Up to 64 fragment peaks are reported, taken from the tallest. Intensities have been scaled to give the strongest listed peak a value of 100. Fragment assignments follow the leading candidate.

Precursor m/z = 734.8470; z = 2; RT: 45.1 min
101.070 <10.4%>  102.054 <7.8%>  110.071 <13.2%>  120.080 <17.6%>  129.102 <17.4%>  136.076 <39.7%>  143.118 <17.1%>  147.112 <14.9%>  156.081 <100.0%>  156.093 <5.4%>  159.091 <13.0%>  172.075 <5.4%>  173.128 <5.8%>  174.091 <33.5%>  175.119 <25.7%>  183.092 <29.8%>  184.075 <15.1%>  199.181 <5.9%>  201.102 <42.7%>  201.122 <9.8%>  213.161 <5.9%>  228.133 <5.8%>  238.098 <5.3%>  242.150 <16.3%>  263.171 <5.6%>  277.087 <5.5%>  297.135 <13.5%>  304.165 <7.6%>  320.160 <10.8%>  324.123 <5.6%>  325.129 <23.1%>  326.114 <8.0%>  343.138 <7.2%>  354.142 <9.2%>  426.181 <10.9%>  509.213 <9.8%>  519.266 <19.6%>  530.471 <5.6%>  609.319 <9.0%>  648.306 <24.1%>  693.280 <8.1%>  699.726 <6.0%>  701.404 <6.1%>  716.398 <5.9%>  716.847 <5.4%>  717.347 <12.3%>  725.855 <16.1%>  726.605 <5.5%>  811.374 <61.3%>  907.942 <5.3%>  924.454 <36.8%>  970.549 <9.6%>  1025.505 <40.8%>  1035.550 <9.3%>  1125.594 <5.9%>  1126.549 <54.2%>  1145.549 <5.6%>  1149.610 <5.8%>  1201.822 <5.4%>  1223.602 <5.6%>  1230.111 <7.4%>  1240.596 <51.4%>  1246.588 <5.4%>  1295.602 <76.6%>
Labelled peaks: [(175.119, "y1 +R"), (519.266, "y4 +GTW"), (648.306, "y5 +E"), (811.374, "y6 +Y"), (924.454, "y7 +L"), (1025.505, "y8 +T"), (1126.549, "y9 +T"), (1240.596, "y10 +N"), (343.138, "b2 +[Acetyl]-WN"), (325.129, "b2-H2O"), (326.114, "b2-NH3"), (426.181, "b3-H2O"), (201.102, "a1"), (102.054, "Imm-E"), (136.076, "Imm-Y"), (159.091, "Imm-W")]
Putative peptide: [Acetyl]-WNTTLYEGTWR
Confidence: firm, 99%
Alternative assignments: n/a
Formula: C68H93N17O20
Calculated monoisotopic mass: 1467.6783 Da
Mass error: +0.8 ppm
From protein: Calpain-1 catalytic subunit (CAPN1, P07384)
Position in protein: 366-376
Measured neutral mass: 1467.679 Da

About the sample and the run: In terms of species, the sample is from Homo sapiens. Digestion: trypsin. Fragmentation type: HCD.